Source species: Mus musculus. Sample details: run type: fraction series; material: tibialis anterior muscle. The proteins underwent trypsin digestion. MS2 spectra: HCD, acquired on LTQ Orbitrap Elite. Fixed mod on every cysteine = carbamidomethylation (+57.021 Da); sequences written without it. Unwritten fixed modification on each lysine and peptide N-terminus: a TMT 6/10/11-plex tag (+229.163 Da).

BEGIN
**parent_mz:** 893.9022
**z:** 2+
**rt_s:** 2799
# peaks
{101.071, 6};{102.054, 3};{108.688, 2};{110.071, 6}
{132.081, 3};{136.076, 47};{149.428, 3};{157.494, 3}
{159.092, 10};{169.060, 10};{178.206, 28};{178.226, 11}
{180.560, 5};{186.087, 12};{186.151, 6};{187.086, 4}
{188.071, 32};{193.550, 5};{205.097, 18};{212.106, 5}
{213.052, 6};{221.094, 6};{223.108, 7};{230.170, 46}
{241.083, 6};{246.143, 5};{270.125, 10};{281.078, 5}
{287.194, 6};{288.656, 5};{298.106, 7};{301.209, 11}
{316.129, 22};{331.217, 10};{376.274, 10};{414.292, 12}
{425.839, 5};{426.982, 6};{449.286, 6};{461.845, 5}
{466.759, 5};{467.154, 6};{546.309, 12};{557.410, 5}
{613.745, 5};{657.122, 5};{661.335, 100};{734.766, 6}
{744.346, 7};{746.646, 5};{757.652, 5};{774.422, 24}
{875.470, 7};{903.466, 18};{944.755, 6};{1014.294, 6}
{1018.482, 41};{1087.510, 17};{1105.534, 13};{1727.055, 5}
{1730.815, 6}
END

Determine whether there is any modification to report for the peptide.
No, none.

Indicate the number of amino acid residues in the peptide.
Its length is 13 residues.

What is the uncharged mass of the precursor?
1785.790 Da, i.e. (m/z − 1.00728) × 2.

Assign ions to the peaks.
205.097 y1+
331.217 b1+
546.309 b3+
661.335 b4+
774.422 b5+
903.466 b6+
1018.482 b7+
1105.534 b8+
187.086 y1-H2O+
316.129 y2-H2O+
1087.510 b8-H2O+
875.470 a6+
186.087 internal-GQ
221.094 internal-YG
101.071 imm(Q)
102.054 imm(E)
136.076 imm(Y)
159.092 imm(W)
230.170 tag ion

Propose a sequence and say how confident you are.
TTNDLEDSYGQEW 99%

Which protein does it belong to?
Sodium/potassium-transporting ATPase subunit alpha-2 (Atp1a2, Q6PIE5), residues 891 to 903.

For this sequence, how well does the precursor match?
The expected m/z is 893.9021, making the error +0.1 ppm.

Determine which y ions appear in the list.
y1.

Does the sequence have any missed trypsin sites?
Missed cleavages: none.